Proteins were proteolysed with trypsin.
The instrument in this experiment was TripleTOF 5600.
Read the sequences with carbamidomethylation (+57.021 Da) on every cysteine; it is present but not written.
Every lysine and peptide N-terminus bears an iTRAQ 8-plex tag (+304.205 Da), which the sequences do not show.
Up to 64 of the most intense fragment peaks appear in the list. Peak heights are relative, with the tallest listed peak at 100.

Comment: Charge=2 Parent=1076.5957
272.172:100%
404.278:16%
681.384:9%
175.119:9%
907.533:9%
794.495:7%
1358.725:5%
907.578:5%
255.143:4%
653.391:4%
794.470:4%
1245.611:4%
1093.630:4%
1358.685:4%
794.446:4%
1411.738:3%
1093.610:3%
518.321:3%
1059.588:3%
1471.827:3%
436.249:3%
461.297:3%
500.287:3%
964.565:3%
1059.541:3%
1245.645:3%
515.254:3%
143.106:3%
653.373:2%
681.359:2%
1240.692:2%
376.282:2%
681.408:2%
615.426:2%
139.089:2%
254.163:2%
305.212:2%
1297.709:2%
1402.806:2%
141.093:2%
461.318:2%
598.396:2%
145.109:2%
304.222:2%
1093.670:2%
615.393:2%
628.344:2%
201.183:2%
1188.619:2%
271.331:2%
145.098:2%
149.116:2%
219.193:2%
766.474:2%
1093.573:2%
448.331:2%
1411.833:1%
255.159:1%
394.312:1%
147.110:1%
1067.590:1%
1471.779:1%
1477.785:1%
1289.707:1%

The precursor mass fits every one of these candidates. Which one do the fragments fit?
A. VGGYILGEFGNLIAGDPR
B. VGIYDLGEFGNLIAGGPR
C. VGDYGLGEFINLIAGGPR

Option A, VGGYILGEFGNLIAGDPR. Looking at matched b and y ions, we get 19 for A, 4 for B and 4 for C.

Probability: 99%
Fragment assignments: 175.119 y1, 255.143 y2-NH3, 272.172 y2, 305.212 tag ion, 376.282 a1, 404.278 b1, 461.297 b2, 515.254 y5, 518.321 b3, 628.344 y6, 653.391 a4, 681.384 b4, 766.474 a5, 794.470 b5, 907.533 b6, 964.565 b7, 1059.541 y10, 1067.590 prec-H2O^2+, 1093.610 b8, 1188.619 y11, 1240.692 b9, 1245.611 y12, 1297.709 b10, 1358.725 y13, 1411.738 b11, 1471.779 y14